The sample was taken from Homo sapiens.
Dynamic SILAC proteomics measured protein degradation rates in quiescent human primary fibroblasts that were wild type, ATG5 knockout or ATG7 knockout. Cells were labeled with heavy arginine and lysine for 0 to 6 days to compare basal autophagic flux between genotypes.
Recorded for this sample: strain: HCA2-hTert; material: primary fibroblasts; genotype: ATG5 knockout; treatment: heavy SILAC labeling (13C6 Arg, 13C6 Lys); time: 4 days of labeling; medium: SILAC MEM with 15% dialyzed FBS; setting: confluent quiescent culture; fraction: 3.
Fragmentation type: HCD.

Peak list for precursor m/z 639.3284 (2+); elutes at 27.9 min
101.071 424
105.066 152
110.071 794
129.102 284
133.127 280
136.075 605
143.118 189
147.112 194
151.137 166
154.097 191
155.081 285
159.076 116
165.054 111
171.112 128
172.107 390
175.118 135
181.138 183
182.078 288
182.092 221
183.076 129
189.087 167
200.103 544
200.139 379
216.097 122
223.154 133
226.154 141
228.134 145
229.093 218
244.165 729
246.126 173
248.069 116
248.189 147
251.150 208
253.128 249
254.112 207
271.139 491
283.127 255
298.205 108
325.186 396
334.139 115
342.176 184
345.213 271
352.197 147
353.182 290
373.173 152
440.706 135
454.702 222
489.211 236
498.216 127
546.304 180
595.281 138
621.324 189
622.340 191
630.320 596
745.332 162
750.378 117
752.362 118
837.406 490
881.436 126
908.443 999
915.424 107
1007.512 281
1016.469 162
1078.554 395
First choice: QAAVASQNYTPK
Estimated probability: 99%
Chemical formula: C55H88N16O19
Theoretical neutral mass: 1276.6412 Da
Matched intensity: 56%
Precursor neutral mass: 1276.642 Da
Residues whose order the peaks leave open: Q1-A2, Q7-Y9
Explained peaks:
y8	908.443
y2	244.165
imm Y	136.075
parent-H2O²⁺	630.320
b2	200.103
b3	271.139
y7	837.406
a1	101.071
y10	1078.554
a2	172.107
b4-NH3	353.182
y1-H2O	129.102
y9	1007.512
y3	345.213
b3-H2O	253.128
b2-H2O	182.092
b3-NH3	254.112
y1	147.112
int. AV-CO	143.118
b10-H2O	1016.469
b4-H2O	352.197
y2-H2O	226.154
b2-NH3	183.076
int. AV	171.112
int. SQ	216.097
b8-H2O	752.362
y6	750.378
int. AS	159.076
b9-H2O	915.424